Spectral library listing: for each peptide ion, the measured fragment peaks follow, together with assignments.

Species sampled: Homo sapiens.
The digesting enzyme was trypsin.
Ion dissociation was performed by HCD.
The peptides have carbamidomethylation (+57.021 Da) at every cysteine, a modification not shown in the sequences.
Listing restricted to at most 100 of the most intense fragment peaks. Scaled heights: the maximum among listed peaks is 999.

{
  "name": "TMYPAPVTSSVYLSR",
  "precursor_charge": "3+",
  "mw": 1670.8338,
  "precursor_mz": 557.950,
  "mz": [120.081,120.089,129.102,130.065,130.086,136.065,136.075,141.102,143.117,147.112,155.081,157.097,157.133,158.092,159.091,159.113,169.097,169.133,171.112,173.071,173.128,175.119,183.112,183.148,185.164,186.123,187.144,189.069,191.117,197.128,199.180,200.139,201.123,205.100,207.111,214.118,215.138,226.118,227.175,228.133,233.095,233.129,233.165,235.143,244.164,249.159,251.150,254.149,258.144,260.195,261.123,272.170,280.164,283.141,288.204,297.154,298.176,301.186,332.158,348.195,365.216,375.234,396.157,397.260,407.226,448.254,466.268,506.205,527.293,538.297,545.796,555.309,560.337,564.247,584.253,611.317,637.366,661.299,673.419,682.357,687.403,692.342,724.399,757.379,760.371,772.486,783.395,784.503,786.481,800.493,811.427,852.452,857.522,862.928,887.530,900.440,912.475,1011.544,1108.609,1109.589],
  "intensity": [980,46,647,120,332,45,999,112,67,399,50,285,127,61,69,149,152,220,69,58,238,482,111,107,177,142,182,45,111,183,208,277,161,341,111,55,121,45,108,173,295,53,144,244,126,56,99,55,142,119,155,52,59,44,44,52,65,46,61,44,58,161,51,84,145,64,49,53,50,596,113,45,51,150,63,46,218,48,157,136,181,157,274,110,51,55,53,64,138,101,295,66,283,45,393,106,346,54,92,45],
  "annotation": ["","","","","","","Y immonium","","","","","","","y1-NH3","","","","","","","","y1","","","","","","","","","","","","a2","","","","","","","b2","","","","","","","","","","","","int(PVT-H2O)","","","","int(PVT)","","int(YPA)","","int(PAPV)","y3","b3","","","","int(PAPVT)","","","y4","y10-H2O++","","","b5","","","y5","b6","","","","","y6","","b7","","","","","","y7","","","","","","y8","y9","",""]
}
Assignment confidence: secure, 99%

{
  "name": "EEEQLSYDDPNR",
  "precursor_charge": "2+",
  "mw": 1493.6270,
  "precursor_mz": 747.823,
  "mz": [129.067,130.051,136.076,147.077,167.082,175.120,195.077,212.104,213.088,223.071,231.098,240.099,241.083,242.151,258.109,259.093,308.162,325.188,326.174,342.131,351.132,352.115,353.183,354.168,368.206,369.142,369.190,370.125,371.193,372.177,386.216,387.152,388.140,405.164,422.205,423.188,462.164,470.191,480.175,481.166,482.229,484.217,498.185,501.244,516.196,545.253,548.240,566.249,583.275,584.263,593.260,594.246,600.768,601.284,611.269,616.271,629.280,663.264,680.289,681.280,683.820,698.304,716.311,779.335,848.355,849.335,866.367,961.437,979.452,1089.503,1090.482,1107.514,1218.544,1236.547],
  "intensity": [50,12,15,37,15,61,41,14,51,18,89,158,291,21,213,122,26,18,15,49,11,42,32,14,22,62,44,181,14,13,797,126,54,34,17,12,15,24,51,17,14,19,212,220,58,38,15,13,19,22,13,22,13,29,83,202,57,13,22,16,12,31,15,339,33,31,999,28,381,21,52,96,14,84],
  "annotation": ["","","Y immonium","","","y1","","int(PN)","int(DP)","","a2","int(EQ-H2O)","b2-H2O","int(QL)","int(EQ)","b2","","","","","","","int(EQL-H2O)","","y3-H2O","int(EEQ-H2O)","y3-NH3","b3-H2O","int(EQL)","","y3","int(EEQ)","b3","","","","","","","","","y4-NH3","b4-H2O","y4","b4","y9-H2O++","","","","","","","","a5","b5-H2O","y5","b5","","","","","b6-H2O","b6","y6","y7-H2O","y7-NH3","y7","y8-H2O","y8","y9-H2O","y9-NH3","y9","y10-H2O","y10"]
}
Assignment confidence: secure, 99%